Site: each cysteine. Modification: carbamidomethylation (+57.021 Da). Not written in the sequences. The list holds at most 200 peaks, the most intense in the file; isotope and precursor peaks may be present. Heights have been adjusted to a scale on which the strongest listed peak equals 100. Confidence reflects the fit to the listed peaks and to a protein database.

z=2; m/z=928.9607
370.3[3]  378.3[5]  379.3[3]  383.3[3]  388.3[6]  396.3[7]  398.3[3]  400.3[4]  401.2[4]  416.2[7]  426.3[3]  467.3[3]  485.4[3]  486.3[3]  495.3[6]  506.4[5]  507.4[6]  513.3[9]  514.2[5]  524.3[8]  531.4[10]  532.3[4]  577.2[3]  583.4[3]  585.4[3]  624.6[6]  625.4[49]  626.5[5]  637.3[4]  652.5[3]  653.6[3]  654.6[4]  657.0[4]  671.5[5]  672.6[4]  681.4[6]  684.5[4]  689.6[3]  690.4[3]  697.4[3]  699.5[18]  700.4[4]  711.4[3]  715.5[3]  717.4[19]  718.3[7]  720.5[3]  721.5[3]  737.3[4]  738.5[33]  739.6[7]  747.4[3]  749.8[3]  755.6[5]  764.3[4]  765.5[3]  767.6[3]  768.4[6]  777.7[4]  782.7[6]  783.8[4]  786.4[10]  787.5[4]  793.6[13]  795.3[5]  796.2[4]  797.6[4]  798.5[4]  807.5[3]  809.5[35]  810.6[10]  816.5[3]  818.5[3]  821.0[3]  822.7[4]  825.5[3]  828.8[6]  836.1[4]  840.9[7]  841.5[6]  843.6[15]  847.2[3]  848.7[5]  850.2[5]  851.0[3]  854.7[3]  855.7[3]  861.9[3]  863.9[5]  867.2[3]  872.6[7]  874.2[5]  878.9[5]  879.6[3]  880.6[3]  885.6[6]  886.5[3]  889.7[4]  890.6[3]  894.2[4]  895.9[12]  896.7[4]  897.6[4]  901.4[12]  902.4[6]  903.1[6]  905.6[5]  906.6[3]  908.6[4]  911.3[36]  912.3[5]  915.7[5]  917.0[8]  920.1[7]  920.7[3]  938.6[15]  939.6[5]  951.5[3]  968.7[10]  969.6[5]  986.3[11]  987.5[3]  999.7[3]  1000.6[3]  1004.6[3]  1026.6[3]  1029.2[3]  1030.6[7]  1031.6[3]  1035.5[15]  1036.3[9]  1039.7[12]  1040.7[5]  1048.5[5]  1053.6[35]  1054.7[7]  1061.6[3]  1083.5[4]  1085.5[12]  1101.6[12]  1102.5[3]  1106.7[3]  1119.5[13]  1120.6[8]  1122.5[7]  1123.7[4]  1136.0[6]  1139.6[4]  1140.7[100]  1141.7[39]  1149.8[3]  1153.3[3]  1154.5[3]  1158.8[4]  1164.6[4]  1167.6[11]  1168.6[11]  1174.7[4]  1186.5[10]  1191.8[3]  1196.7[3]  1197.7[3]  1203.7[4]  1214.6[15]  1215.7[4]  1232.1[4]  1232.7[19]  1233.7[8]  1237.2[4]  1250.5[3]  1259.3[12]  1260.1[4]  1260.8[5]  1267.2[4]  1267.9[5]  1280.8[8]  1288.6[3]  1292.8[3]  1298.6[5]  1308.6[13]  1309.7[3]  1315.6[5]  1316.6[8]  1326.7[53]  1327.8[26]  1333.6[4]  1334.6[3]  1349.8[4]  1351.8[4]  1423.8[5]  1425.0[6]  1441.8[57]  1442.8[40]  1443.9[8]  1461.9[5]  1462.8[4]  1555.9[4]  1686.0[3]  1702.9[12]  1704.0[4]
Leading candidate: TGSGIDWSDEALTQQIK(+8.01)
Probability: 0.99
Molecular formula: C73[13C]6H125N19[15N]2O30
Monoisotopic mass: 1855.9043 Da
Protein match: 4,4'-diapophytoene desaturase (4,4'-diaponeurosporene-forming) (crtN, O07855)
Position in protein: 384-400
Species: Staphylococcus aureus
Order not fixed by the main ion series: T1-I5, Q15-I16
Peaks accounted for:
* 396.3 = y3 +QIK(+8.01)
* 524.3 = y4 +Q
* 625.4 = y5 +T
* 738.5 = y6 +L
* 809.5 = y7 +A
* 938.6 = y8 +E
* 1053.6 = y9 +D
* 1140.7 = y10 +S
* 1326.7 = y11 +W
* 1441.8 = y12 +D
* 416.2 = b5
* 531.4 = b6 +D
* 717.4 = b7 +W
* 1048.5 = b10 +SDE
* 1119.5 = b11 +A
* 1232.7 = b12 +L
* 1333.6 = b13 +T
* 1702.9 = b16 +QQI
* 378.3 = y3-H2O
* 506.4 = y4-H2O
* 507.4 = y4-NH3
* 720.5 = y6-H2O
* 1035.5 = y9-H2O
* 1423.8 = y12-H2O
* 398.3 = b5-H2O
* 513.3 = b6-H2O
* 699.5 = b7-H2O
* 786.4 = b8-H2O
* 901.4 = b9-H2O
* 1214.6 = b12-H2O
* 1315.6 = b13-H2O
* 388.3 = a5
* 532.3 = b6 M+1
* 626.5 = y5 M+1
* 700.4 = b7-H2O M+1
* 718.3 = b7 M+1
* 739.6 = y6 M+1
* 787.5 = b8-H2O M+1
* 810.6 = y7 M+1
* 902.4 = b9-H2O M+1
* 939.6 = y8 M+1
* 1054.7 = y9 M+1
* 1120.6 = b11 M+1
* 1141.7 = y10 M+1
* 1215.7 = b12-H2O M+1
* 1233.7 = b12 M+1
* 1327.8 = y11 M+1
* 1334.6 = b13 M+1
* 1425.0 = y12-H2O M+1
* 1442.8 = y12 M+1
* 1704.0 = b16 M+1

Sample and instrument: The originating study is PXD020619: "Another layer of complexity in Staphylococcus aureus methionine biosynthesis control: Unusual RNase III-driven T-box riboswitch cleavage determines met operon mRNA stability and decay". Sample source (organism): Staphylococcus aureus subsp. aureus str. Newman. Proteolytic enzyme: trypsin. The peptide ions were fragmented by CID. Fragment m/z values are accurate only to about 0.5.